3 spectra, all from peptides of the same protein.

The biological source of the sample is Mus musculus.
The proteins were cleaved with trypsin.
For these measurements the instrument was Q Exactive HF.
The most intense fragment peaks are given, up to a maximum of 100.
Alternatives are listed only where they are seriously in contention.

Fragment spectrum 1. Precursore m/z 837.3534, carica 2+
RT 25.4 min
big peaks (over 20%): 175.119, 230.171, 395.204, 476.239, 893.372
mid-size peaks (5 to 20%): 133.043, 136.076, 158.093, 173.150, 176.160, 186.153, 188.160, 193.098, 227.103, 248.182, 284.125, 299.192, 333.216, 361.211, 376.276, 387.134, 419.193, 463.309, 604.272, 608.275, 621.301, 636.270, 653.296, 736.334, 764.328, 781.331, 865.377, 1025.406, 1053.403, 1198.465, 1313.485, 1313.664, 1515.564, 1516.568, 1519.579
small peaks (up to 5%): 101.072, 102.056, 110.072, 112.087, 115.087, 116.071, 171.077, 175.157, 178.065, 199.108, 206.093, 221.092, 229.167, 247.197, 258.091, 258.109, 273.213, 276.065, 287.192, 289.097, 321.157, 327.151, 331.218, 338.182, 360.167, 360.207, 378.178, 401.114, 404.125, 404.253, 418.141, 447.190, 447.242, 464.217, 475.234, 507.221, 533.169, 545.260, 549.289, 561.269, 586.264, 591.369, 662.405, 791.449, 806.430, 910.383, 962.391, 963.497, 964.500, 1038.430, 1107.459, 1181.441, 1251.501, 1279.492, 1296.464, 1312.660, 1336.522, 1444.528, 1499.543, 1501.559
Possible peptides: {"[TMT6plex]-MDC[Carbamidomethyl]QEC[Carbamidomethyl]PEGYR": "confident, 99%"}
Annotated peaks: 101.07 is imm(Q) | 102.06 is imm(E) | 112.09 is imm(R-17) | 133.04 is imm(C(cam)) | 136.08 is imm(Y) | 158.09 is y1-17 | 175.12 is y1 | 193.10 is int. GY-28 | 199.11 is int. PE-28 | 221.09 is int. GY | 227.10 is int. PE | 230.17 is whole tag | 258.09 is int. C[Carbamidomethyl]P | 258.11 is int. QE | 276.07 is int. DC[Carbamidomethyl] | 284.13 is int. PEG | 289.10 is int. C[Carbamidomethyl]Q | 321.16 is y2-17 | 333.22 is a1 | 338.18 is y2 | 361.21 is b1 | 378.18 is y3-17 | 387.13 is int. EC[Carbamidomethyl]P | 395.20 is y3 | 404.13 is int. DC[Carbamidomethyl]Q | 418.14 is int. C[Carbamidomethyl]QE | 447.19 is int. PEGY | 476.24 is b2 | 507.22 is y4-17 | 533.17 is int. DC[Carbamidomethyl]QE | 604.27 is y5-17 | 608.28 is a3 | 621.30 is y5 | 636.27 is b3 | 736.33 is a4 | 764.33 is b4 | 781.33 is y6 | 865.38 is a5 | 893.37 is b5 | 910.38 is y7 | 1025.41 is a6 | 1038.43 is y8 | 1053.40 is b6 | 1181.44 is y9-17 | 1198.47 is y9 | 1251.50 is a8 | 1279.49 is b8 | 1296.46 is y10-17 | 1313.49 is y10 | 1336.52 is b9

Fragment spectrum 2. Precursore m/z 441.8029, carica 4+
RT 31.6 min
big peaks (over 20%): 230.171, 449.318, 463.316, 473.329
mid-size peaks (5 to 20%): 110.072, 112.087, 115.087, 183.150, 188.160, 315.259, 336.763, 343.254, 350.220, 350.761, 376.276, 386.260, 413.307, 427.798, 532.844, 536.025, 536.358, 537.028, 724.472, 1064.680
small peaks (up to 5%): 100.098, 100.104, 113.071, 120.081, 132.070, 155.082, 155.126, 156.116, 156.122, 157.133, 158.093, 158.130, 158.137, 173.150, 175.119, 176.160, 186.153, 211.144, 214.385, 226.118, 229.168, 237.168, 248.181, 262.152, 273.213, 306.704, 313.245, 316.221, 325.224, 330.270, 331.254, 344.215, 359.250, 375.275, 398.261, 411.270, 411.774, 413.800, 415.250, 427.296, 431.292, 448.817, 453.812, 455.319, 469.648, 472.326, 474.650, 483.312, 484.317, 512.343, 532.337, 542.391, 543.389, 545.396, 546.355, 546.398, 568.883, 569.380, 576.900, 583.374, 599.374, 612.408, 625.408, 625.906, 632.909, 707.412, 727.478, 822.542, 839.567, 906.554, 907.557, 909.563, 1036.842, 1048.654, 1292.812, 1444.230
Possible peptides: {"[TMT6plex]-LK[TMT6plex]PGAPLRPK[TMT6plex]": "confident, 99%"}
Annotated peaks: 112.09 is imm(R-17) | 226.12 is int. PGA | 230.17 is whole tag | 237.17 is y2^2 | 306.70 is y3-17^2 | 315.26 is a1 | 343.25 is b1 | 350.76 is b2^2 | 359.25 is y1-17 | 376.28 is y1 | 411.77 is y5-17^2 | 427.80 is b4^2 | 431.29 is b8^3 | 455.32 is y2-18 | 463.32 is b5^2 | 473.33 is y2 | 474.65 is y9^3 | 484.32 is y7^2 | 512.34 is int. K[TMT6plex]PG | 532.84 is y8^2 | 583.37 is int. K[TMT6plex]PGA | 612.41 is y3-17 | 822.54 is y5-17 | 839.57 is y5 | 1064.68 is y8

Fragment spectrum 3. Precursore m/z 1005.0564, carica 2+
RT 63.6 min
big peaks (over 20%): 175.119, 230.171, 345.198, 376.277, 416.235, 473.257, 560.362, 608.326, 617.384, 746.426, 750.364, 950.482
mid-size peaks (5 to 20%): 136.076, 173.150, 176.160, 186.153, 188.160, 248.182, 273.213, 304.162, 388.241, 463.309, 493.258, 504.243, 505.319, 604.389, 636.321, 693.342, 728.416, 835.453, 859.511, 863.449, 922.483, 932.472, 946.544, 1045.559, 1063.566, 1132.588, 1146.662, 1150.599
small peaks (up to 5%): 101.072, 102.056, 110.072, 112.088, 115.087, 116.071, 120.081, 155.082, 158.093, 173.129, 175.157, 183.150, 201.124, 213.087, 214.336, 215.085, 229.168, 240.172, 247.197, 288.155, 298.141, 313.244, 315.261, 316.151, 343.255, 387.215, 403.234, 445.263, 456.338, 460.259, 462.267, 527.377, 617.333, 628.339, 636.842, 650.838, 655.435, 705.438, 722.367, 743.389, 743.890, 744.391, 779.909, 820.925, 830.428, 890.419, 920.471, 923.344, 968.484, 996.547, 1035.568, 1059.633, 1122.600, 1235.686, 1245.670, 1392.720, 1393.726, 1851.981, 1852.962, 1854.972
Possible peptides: {"[TMT6plex]-DAGYGGLSLSIEGPSK[TMT6plex]": "confident, 99%"}
Annotated peaks: 102.06 is imm(E) | 136.08 is imm(Y) | 155.08 is int. GP | 173.13 is int. LS-28 | 201.12 is int. LS | 230.17 is whole tag | 288.16 is int. SLS | 345.20 is b1 | 376.28 is y1 | 388.24 is a2 | 416.24 is b2 | 445.26 is a3 | 463.31 is y2 | 473.26 is b3 | 560.36 is y3 | 608.33 is a4 | 617.38 is y4 | 636.32 is b4 | 693.34 is b5 | 722.37 is a6 | 728.42 is y5-18 | 746.43 is y5 | 750.36 is b6 | 835.45 is a7 | 859.51 is y6 | 863.45 is b7 | 922.48 is a8 | 932.47 is b8-18 | 946.54 is y7 | 950.48 is b8 | 996.55 is precursor-17^2 | 1035.57 is a9 | 1045.56 is b9-18 | 1059.63 is y8 | 1063.57 is b9 | 1122.60 is a10 | 1132.59 is b10-18 | 1146.66 is y9 | 1150.60 is b10 | 1245.67 is b11-18 | 1392.72 is b12 | 1393.73 is b12 isotope

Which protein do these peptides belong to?
Filamin-A (Flna, Q8BTM8).